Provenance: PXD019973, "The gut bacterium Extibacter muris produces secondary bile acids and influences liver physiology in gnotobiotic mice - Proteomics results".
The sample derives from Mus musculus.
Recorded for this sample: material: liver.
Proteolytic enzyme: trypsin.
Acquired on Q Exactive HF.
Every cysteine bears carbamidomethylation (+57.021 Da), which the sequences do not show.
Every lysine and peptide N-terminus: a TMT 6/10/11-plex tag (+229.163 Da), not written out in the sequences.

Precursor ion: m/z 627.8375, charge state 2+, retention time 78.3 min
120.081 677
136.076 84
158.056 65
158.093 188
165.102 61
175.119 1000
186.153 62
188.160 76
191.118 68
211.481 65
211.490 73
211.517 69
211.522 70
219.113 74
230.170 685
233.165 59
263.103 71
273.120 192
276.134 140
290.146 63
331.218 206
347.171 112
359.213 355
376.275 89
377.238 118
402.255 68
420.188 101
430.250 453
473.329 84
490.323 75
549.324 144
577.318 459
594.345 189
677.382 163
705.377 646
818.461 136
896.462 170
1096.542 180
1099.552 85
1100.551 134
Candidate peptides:
#1 EAFQLFDR (almost certain)
Mods: only the fixed ones | Bonds covered: 7 of 7 | Source protein: Myosin light polypeptide 6 (Myl6, Q60605) | Residues: 14-21 | Species: Mus musculus | Order not fixed by the main ion series: none
Fragment annotation:
120.081 677 "imm F"
136.076 84 "unassigned"
158.056 65 "unassigned"
158.093 188 "y1-17"
165.102 61 "unassigned"
175.119 1000 "y1"
186.153 62 "unassigned"
188.160 76 "unassigned"
191.118 68 "int(AF-28)"
211.481 65 "unassigned"
211.490 73 "unassigned"
211.517 69 "unassigned"
211.522 70 "unassigned"
219.113 74 "int(AF)"
230.170 685 "tag ion"
233.165 59 "unassigned"
263.103 71 "int(FD)"
273.120 192 "y2-17"
276.134 140 "int(FQ)"
290.146 63 "y2"
331.218 206 "a1"
347.171 112 "int(AFQ)"
359.213 355 "b1"
376.275 89 "unassigned"
377.238 118 "unassigned"
402.255 68 "a2"
420.188 101 "y3-17"
430.250 453 "b2"
473.329 84 "unassigned"
490.323 75 "unassigned"
549.324 144 "a3"
577.318 459 "b3"
594.345 189 "unassigned"
677.382 163 "a4"
705.377 646 "b4"
818.461 136 "b5"
896.462 170 "y7"
1096.542 180 "unassigned"
1099.552 85 "unassigned"
1100.551 134 "unassigned"